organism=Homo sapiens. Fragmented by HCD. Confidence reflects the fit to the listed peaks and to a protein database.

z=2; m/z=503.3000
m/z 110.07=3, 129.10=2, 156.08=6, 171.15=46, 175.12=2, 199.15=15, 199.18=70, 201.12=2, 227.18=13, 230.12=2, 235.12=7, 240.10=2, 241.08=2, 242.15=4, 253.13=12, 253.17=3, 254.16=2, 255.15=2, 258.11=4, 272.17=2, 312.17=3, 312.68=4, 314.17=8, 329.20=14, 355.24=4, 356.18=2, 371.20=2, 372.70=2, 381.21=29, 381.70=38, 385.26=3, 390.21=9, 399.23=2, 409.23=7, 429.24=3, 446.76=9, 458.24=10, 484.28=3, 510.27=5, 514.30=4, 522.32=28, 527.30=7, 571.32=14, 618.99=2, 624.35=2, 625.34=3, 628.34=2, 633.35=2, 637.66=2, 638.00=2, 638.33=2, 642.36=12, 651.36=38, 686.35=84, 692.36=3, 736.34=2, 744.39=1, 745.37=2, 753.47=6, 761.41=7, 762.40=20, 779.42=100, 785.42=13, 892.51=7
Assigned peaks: y1 +H = 156.08, y2 +P = 253.13, y3 +R = 409.23, y4 +L = 522.32, y5 +E = 651.36, y6 +Q = 779.42, y6 2+ = 390.21, y7 +I = 892.51, y7 2+ = 446.76, b2 +LI = 227.18, b3 +Q = 355.24, b4 +E = 484.28, b6 +LR = 753.47, y2-H2O = 235.12, y5-H2O = 633.35, y6-H2O = 761.41, y6-NH3 = 762.40, y6-H2O 2+ = 381.21, y6-NH3 2+ = 381.70, a2 = 199.18, int QE-CO = 230.12, int QE-H2O = 240.10, int IQ = 242.15, int RP = 254.16, int QE = 258.11, int IQE = 371.20, int QELR = 527.30, immonium H = 110.07
Ranked matches:
* LIQELRPH (very high, 99%)
Modifications: none; Chemical formula: C45H76N14O12; Calculated monoisotopic mass: 1004.5767 Da; Bond coverage: 7 of 7; Protein match: Ethanolamine kinase 2 (ETNK2, Q9NVF9); Location: 70-77; Species: Homo sapiens; Precursor neutral mass: 1004.585 Da; Residues whose order the peaks leave open: none